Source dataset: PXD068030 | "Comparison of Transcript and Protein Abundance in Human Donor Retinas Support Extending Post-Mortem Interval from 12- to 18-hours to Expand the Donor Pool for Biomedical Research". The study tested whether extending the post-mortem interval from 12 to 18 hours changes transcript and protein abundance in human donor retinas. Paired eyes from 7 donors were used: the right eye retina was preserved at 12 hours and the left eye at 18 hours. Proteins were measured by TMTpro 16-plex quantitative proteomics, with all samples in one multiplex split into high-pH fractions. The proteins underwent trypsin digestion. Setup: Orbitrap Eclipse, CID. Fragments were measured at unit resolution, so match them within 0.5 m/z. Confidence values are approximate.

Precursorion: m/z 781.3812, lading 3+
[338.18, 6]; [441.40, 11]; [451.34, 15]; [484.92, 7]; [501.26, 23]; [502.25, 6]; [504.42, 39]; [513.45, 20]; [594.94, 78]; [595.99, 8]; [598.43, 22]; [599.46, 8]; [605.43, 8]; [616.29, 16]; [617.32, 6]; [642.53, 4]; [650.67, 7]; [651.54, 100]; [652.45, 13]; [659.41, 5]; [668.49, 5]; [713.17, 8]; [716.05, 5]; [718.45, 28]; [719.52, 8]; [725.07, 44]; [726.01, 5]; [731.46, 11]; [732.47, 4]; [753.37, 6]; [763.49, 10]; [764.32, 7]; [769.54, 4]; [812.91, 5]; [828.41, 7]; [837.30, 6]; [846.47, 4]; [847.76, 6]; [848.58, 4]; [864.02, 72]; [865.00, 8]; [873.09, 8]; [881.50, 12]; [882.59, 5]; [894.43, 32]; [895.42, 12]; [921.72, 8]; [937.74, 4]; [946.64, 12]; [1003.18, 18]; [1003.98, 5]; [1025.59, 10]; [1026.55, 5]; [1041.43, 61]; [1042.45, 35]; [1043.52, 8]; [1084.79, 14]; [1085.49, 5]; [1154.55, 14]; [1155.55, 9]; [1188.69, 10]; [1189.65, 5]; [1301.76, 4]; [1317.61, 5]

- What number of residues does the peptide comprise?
  17 residues long.

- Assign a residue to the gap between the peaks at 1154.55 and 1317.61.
  It works out to 163.06, which fits tyrosine (Y) (residue mass 163.06).

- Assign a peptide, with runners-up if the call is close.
  [TMTpro]-AASAIYSGYIFDYDYYR (confident)

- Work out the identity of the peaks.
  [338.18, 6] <y(2)>; [441.40, 11] <b(6)++>; [451.34, 15] <unknown>; [484.92, 7] <unknown>; [501.26, 23] <y(3)>; [502.25, 6] <y(3) isotope>; [504.42, 39] <b(8)-H2O++>; [513.45, 20] <b(8)++>; [594.94, 78] <b(9)++>; [595.99, 8] <unknown>; [598.43, 22] <unknown>; [599.46, 8] <unknown>; [605.43, 8] <b(4)>; [616.29, 16] <y(4)>; [617.32, 6] <y(4) isotope>; [642.53, 4] <b(10)-H2O++>; [650.67, 7] <unknown>; [651.54, 100] <b(10)++>; [652.45, 13] <unknown>; [659.41, 5] <y(9)++>; [668.49, 5] <unknown>; [713.17, 8] <unknown>; [716.05, 5] <b(11)-H2O++>; [718.45, 28] <b(5)>; [719.52, 8] <b(5) isotope>; [725.07, 44] <b(11)++>; [726.01, 5] <unknown>; [731.46, 11] <y(11)++>; [732.47, 4] <unknown>; [753.37, 6] <unknown>; [763.49, 10] <unknown>; [764.32, 7] <unknown>; [769.54, 4] <unknown>; [812.91, 5] <y(12)++>; [828.41, 7] <unknown>; [837.30, 6] <unknown>; [846.47, 4] <unknown>; [847.76, 6] <unknown>; [848.58, 4] <unknown>; [864.02, 72] <b(13)++>; [865.00, 8] <unknown>; [873.09, 8] <unknown>; [881.50, 12] <b(6)>; [882.59, 5] <b(6) isotope>; [894.43, 32] <y(6)>; [895.42, 12] <y(6) isotope>; [921.72, 8] <unknown>; [937.74, 4] <unknown>; [946.64, 12] <unknown>; [1003.18, 18] <b(15)++>; [1003.98, 5] <unknown>; [1025.59, 10] <b(8)>; [1026.55, 5] <b(8) isotope>; [1041.43, 61] <y(7)>; [1042.45, 35] <y(7) isotope>; [1043.52, 8] <unknown>; [1084.79, 14] <b(16)++>; [1085.49, 5] <unknown>; [1154.55, 14] <y(8)>; [1155.55, 9] <y(8) isotope>; [1188.69, 10] <b(9)>; [1189.65, 5] <b(9) isotope>; [1301.76, 4] <b(10)>; [1317.61, 5] <y(9)>

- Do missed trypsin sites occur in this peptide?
  Count: 0.

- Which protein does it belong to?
  RNA-binding protein Raly (RALY, Q9UKM9), residues 104 to 120.

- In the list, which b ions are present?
  b4, b5, b6, b8, b9, b10, b11, b13, b15 and b16.

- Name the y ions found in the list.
  y2, y3, y4, y6, y7, y8, y9, y11 and y12.